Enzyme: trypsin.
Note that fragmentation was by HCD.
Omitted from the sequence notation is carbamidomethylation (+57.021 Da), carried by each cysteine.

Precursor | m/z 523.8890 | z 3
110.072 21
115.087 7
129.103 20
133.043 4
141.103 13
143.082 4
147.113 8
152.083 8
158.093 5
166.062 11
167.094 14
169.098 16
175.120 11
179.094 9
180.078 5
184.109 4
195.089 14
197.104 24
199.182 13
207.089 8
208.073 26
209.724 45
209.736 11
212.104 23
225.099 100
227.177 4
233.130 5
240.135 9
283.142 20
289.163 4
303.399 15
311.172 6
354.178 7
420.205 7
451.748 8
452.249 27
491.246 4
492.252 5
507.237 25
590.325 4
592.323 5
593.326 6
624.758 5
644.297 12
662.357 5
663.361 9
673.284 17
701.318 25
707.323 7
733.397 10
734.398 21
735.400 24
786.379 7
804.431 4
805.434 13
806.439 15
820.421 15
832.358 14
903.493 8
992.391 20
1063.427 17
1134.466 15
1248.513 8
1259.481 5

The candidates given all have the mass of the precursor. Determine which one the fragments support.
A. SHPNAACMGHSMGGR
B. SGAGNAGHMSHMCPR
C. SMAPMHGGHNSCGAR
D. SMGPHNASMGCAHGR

A, which is SHPNAACMGHSMGGR. The matched b and y ions number 14 for A, 1 for B, 1 for C and 1 for D.

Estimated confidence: very high
Matched peaks:
y1+ 175.120
y3+ 289.163
y4+ 420.205
y6+ 644.297
y7+ 701.318
y8+ 832.358
y9+ 992.391
y11+ 1134.466
y12+ 1248.513
y12++ 624.758
y13++ 673.284
b2+ 225.099
b5+ 507.237
b10+ 1063.427
y1-NH3+ 158.093
b2-H2O+ 207.089
a2+ 197.104
internal-PNA 283.142
internal-PNAA 354.178
Imm-H 110.072
Imm-C(cam) 133.043